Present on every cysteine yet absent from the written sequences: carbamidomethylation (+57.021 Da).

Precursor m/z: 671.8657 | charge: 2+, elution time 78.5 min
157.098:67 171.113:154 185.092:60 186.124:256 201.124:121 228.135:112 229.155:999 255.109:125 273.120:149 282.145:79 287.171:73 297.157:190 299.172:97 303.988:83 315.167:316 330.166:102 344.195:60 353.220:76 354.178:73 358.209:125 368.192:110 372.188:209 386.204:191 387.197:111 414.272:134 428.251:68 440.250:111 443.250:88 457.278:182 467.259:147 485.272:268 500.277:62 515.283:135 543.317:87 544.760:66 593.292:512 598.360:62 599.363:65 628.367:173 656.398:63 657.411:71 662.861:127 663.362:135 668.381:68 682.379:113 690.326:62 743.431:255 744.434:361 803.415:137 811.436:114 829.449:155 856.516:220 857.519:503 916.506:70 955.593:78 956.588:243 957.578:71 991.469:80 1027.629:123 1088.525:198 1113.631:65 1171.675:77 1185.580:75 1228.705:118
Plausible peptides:
* QAVQILDELADK [0.90]
Precursor error: +2.1 ppm
Explained intensity: 11%
Bond coverage: 4 of 11
Source protein: Endophilin-A2 (SH3GL1, Q2KJA1)
Position in protein: 228-239
Protein's organism: Bos taurus
Peak assignments:
mz,ion
690.326,y(6)
803.415,y(7) +L
916.506,y(8) +I
299.172,b(3) +QAV
315.167,y(3)-H2O
428.251,y(4)-H2O
282.145,b(3)-NH3
662.861,precursor-H2O^2
663.362,precursor-NH3^2
Likely co-fragmented peptide: LGGSAVISLEGKPL [z=2] - b(2) 171.113, b(3) 228.135, y(2) 229.155, b(5) 386.204, y(4) 414.272, b(6) 485.272, y(5) 543.317, b(7) 598.360, y(6) 656.398, y(7) 743.431, y(8) 856.516

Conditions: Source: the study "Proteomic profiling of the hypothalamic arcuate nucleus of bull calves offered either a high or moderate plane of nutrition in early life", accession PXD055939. The sample was prepared from Bos taurus. Sample details: material: hypothalamic arcuate nucleus. The enzyme used for digestion was trypsin. For these measurements the instrument was Q Exactive HF and fragmentation was done by HCD.